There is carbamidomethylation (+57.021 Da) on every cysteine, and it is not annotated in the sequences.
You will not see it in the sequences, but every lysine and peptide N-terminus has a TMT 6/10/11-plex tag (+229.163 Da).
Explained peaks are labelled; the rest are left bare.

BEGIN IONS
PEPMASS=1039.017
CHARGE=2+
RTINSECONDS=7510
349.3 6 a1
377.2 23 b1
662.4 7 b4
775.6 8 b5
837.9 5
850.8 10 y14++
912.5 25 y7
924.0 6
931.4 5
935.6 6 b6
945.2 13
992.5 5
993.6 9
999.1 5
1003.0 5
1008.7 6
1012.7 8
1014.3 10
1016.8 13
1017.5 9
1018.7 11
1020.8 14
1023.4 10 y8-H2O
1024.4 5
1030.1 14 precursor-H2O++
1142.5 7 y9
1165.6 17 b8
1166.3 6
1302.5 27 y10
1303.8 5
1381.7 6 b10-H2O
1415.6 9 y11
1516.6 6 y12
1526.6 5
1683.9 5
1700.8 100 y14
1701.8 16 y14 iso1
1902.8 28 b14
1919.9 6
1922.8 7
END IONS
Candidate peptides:
#1 FPSTICTESFQFLDR, 99%
Modifications: only the fixed ones
Calculated monoisotopic mass: 2076.0189 Da
Bond coverage: 7 of 14
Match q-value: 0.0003
Protein: General transcription factor 3C polypeptide 1 (GTF3C1, Q12789)
Location: 1515-1529
Observed mass: 2076.019 Da

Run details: Derived from Homo sapiens. Sample conditions: fraction: 17. The proteins were cleaved with trypsin. Data were collected with CID fragmentation on Orbitrap Fusion Lumos. Fragment tolerance: 0.5 m/z.